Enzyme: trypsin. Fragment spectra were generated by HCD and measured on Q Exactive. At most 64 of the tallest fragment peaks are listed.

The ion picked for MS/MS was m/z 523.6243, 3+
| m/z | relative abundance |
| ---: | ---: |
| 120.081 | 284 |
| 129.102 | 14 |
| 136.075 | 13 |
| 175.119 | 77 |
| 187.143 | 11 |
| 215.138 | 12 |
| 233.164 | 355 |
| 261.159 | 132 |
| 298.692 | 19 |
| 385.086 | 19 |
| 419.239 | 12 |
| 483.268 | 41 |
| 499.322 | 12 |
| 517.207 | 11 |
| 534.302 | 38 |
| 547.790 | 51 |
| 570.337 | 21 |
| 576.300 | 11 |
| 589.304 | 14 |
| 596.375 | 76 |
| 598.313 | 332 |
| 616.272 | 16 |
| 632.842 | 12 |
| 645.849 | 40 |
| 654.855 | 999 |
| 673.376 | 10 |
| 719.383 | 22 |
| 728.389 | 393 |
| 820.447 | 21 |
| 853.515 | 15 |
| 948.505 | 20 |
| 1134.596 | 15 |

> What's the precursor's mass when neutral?
1567.851 Da, obtained as 3 × (m/z − 1.00728).

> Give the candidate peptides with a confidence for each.
LFLTEQFRPYVR, probability 0.99

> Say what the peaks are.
{"654.855": "y_10²⁺", "728.389": "y_11²⁺", "233.164": "a_2", "598.313": "y_9²⁺", "120.081": "Imm-F", "261.159": "b_2", "175.119": "y_1", "547.790": "y_8²⁺", "483.268": "y_7²⁺", "645.849": "y_10-H2O²⁺", "534.302": "y_4", "719.383": "y_11-H2O²⁺", "820.447": "y_6-NH3", "948.505": "y_7-NH3", "589.304": "y_9-H2O²⁺", "136.075": "Imm-Y", "215.138": "int. LT", "419.239": "y_6²⁺", "187.143": "int. LT-CO", "673.376": "y_5-NH3"}

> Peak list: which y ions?
y1, y4, y6, y7, y8, y9, y10 and y11.

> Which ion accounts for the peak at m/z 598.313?
The ion y_9²⁺ accounts for m/z 598.313: the last 9 residues (TEQFRPYVR), charge 2+.